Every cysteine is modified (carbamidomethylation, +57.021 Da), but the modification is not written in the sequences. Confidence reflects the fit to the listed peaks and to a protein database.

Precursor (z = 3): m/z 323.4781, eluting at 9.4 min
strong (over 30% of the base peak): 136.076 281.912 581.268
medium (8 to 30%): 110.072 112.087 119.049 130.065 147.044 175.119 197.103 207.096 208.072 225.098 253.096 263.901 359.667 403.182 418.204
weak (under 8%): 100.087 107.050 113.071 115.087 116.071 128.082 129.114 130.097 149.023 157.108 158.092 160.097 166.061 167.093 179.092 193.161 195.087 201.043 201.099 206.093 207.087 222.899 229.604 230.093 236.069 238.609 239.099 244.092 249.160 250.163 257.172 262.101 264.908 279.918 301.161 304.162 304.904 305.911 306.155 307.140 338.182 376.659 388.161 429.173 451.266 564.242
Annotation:
  136.076 immonium Y
  581.268 y4
  225.098 internal SH
  175.119 y1
  110.072 immonium H
  403.182 y6++
  359.667 y5++
  112.087 immonium R-NH3
  418.204 y3
  197.103 internal SH-CO
  158.092 y1-NH3
  304.162 y2
  388.161 b3
  564.242 y4-NH3
  244.092 internal NE
  157.108 y1-H2O
  129.114 immonium R
  207.087 internal SH-H2O
Proposed sequence: YSHYNER
ID confidence: 0.99
PTMs: none; Molecular formula: C42H57N13O14; Calculated monoisotopic mass: 967.4148 Da; Explained intensity: 53%; Neutral mass: 967.412 Da; Order taken from the database: none

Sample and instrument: The sample was obtained from Homo sapiens. Sample details: extract: depleted plasma, basic reversed-phase peptide fraction; fraction: 2. Digestion of the proteins employed trypsin. Peptides were fragmented with HCD.